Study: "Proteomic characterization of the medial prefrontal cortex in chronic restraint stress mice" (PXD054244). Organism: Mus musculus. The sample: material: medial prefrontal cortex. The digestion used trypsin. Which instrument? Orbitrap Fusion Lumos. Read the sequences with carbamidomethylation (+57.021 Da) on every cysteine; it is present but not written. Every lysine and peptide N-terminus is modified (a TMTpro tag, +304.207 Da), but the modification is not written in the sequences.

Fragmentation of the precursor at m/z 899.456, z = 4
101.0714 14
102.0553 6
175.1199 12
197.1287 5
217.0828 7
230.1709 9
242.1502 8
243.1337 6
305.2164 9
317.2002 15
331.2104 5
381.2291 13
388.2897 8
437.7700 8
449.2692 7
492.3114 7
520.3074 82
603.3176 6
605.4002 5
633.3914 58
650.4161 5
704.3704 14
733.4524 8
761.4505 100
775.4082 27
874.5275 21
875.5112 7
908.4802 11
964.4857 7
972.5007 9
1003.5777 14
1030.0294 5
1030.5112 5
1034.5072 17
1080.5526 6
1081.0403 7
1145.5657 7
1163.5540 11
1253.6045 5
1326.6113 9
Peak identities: imm. Q (101.0714) | imm. E (102.0553) | y1 (175.1199) | internal ES (217.0828) | internal LQ (242.1502) | internal IE (243.1337) | intact tag (305.2164) | y3 (331.2104) | b2 (449.2692) | a3 (492.3114) | b3 (520.3074) | y6 (603.3176) | a4 (605.4002) | b4 (633.3914) | y7 (704.3704) | a5 (733.4524) | b5 (761.4505) | y8 (775.4082) | b6 (874.5275) | y14^2 (908.4802) | y15^2 (972.5007) | b7 (1003.5777) | y10 (1034.5072) | y17^2 (1080.5526) | y11 (1163.5540) | y12 (1326.6113)
Best candidate: SGALQIESSEETDQGKYECVATNSAGVR [0.99]
PTMs: only the fixed ones | Chemical formula: C137[13C]14H246N38[15N]4O56S | Monoisotopic mass: 3593.7765 Da | Share of listed intensity explained: 82% | Cleavages seen: 17 of 27 | Protein match: Receptor-type tyrosine-protein phosphatase S (Ptprs, B0V2N1) | Precursor neutral mass: 3593.795 Da | Residues whose order the peaks leave open: S1-G2, S8-E11, T12-D13, G15-K16, C19-V20, N23-A25, G26-V27